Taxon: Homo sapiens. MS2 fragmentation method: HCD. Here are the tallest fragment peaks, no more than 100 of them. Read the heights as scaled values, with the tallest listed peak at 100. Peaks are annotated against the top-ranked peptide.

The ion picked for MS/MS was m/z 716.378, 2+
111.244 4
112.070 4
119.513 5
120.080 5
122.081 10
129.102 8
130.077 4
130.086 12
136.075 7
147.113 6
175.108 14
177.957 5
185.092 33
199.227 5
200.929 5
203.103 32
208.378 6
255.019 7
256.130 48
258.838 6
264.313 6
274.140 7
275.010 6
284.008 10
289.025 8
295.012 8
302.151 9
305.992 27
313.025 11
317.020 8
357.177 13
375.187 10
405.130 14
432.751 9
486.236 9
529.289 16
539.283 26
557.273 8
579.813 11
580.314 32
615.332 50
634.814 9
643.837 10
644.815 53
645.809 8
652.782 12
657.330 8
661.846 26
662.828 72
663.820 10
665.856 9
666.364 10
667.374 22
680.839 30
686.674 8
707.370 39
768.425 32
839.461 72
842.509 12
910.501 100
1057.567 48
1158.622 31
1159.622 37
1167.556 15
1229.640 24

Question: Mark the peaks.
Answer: {"120.080": "imm F", "129.102": "y1-H2O", "130.086": "y1-NH3", "147.113": "y1", "175.108": "a2", "185.092": "b2-H2O", "203.103": "b2", "256.130": "b3-H2O", "274.140": "b3", "357.177": "b4-H2O", "375.187": "b4", "529.289": "y10++", "539.283": "y5", "579.813": "y11++", "615.332": "y12++", "634.814": "b13-NH3++", "665.856": "y13++", "666.364": "y13++ M+1", "667.374": "y6", "707.370": "precursor-H2O++", "768.425": "y7", "839.461": "y8", "910.501": "y9", "1057.567": "y10", "1158.622": "y11", "1159.622": "y11 M+1", "1167.556": "b12-NH3", "1229.640": "y12"}

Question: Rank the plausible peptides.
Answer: TTATFAATKFGSTK, 99%

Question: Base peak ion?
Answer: The ion observed at m/z 910.501 is y9. It represents the last 9 residues (AATKFGSTK), charge 1+.